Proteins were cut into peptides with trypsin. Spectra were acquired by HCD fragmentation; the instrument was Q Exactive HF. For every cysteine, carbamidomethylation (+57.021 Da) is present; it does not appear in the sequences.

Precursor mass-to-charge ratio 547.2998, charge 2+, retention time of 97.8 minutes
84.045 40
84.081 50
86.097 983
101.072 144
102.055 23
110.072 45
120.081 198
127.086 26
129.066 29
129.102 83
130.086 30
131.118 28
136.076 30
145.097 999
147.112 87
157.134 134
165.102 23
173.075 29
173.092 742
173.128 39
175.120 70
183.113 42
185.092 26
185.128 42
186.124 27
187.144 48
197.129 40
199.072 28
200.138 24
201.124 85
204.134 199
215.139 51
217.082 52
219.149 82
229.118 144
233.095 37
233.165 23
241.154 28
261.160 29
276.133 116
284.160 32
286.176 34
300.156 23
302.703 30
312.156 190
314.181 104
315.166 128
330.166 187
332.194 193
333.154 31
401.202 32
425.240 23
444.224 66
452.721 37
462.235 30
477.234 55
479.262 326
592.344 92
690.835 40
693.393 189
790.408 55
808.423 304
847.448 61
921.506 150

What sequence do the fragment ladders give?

With m/z 547.2998 and charge 2+, the precursor has a neutral mass of 1092.585 Da.

y series, C-terminal end first, starting from the mass of water plus a proton (19.018):
y1 147.112: +128.094 = K
y2 204.134: +57.022 = G
y3 332.194: +128.060 = Q
y4 479.262: +147.068 = F
y5 592.344: +113.082 = L/I
y6 693.393: +101.049 = T
y7 808.423: +115.030 = D
y8 921.506: +113.083 = L/I
Remainder from the last y ion to MH+: 172.09 = perhaps A + T (order unknown)

For the b series, read from the N-terminus and start from a proton (1.007):
b2 173.092: +172.085 = perhaps A + T (order unknown)
b3 286.176: +113.084 = L/I
b4 401.202: +115.026 = D

Together the steps give <gap 172.085>LDTLFQGK, with each open stretch written as its mass. Any L could be I.

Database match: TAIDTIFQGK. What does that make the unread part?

TA accounts for the 172.085 gap (calc. 172.085).
Calculated mass 1092.582 Da; observed 1092.585 Da.

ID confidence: confident, 99%
Fragment ions:
147.112,y1
204.134,y2
332.194,y3
479.262,y4
592.344,y5
693.393,y6
808.423,y7
921.506,y8
173.092,b2
286.176,b3
401.202,b4
129.102,y1-H2O
130.086,y1-NH3
186.124,y2-H2O
314.181,y3-H2O
315.166,y3-NH3
462.235,y4-NH3
790.408,y7-H2O
145.097,a2
157.134,int. AI-CO
185.128,int. AI
187.144,int. TI-CO
197.129,int. TI-H2O
199.072,int. DT-H2O
201.124,int. ID-CO
215.139,int. TI
217.082,int. DT
229.118,int. ID
233.165,int. IF-CO
261.160,int. IF
276.133,int. FQ
300.156,int. AID
312.156,int. IDT-H2O
330.166,int. IDT
333.154,int. FQG
477.234,int. DTIF
84.045,imm Q-NH3
84.081,imm K-NH3
86.097,imm L/I
101.072,imm Q
120.081,imm F